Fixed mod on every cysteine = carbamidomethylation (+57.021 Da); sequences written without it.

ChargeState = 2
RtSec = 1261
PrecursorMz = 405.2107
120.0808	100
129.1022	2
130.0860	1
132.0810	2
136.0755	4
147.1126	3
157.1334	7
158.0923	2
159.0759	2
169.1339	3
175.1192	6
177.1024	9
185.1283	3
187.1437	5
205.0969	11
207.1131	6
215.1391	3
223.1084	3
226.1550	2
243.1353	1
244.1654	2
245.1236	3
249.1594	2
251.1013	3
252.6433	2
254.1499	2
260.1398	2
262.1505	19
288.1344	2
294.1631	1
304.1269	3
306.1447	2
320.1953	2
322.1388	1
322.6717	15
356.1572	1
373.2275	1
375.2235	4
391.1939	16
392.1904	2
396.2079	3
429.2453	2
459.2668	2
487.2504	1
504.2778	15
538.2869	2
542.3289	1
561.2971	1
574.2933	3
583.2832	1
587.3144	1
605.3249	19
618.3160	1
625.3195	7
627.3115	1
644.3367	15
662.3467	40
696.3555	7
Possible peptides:
1. FGTLESR: 99%
Modifications: none
Molecular formula: C35H56N10O12
Calculated monoisotopic mass: 808.4079 Da
Explained intensity: 77%
Protein: Bark storage A (OLEA9_A019859, A0A8S0S109)
Protein positions: 83-89
Taxon: Olea europaea
Observed mass: 808.407 Da
Order taken from the database: none
Fragment annotation:
175.1192,y1 +R
262.1505,y2 +S
391.1939,y3 +E
504.2778,y4 +L
252.6433,y4^2
605.3249,y5 +T
662.3467,y6 +G
205.0969,b2 +FG
306.1447,b3 +T
158.0923,y1-NH3
245.1236,y2-NH3
487.2504,y4-NH3
587.3144,y5-H2O
294.1631,y5-H2O^2
644.3367,y6-H2O
322.6717,y6-H2O^2
288.1344,b3-H2O
177.1024,a2
396.2079,precursor-H2O^2
159.0759,GT internal
187.1437,TL-CO internal
215.1391,TL internal
243.1353,LE internal
120.0808,immonium F

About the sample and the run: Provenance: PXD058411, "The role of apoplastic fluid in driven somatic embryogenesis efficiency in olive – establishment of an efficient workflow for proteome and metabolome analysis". The sample is from Olea europaea subsp. europaea. Experimental condition: strain: cultivar Galega vulgar, embryogenic line; material: conditioned culture medium (secretome). Cleavage enzyme: trypsin. The mass spectrometer was Orbitrap Exploris 240.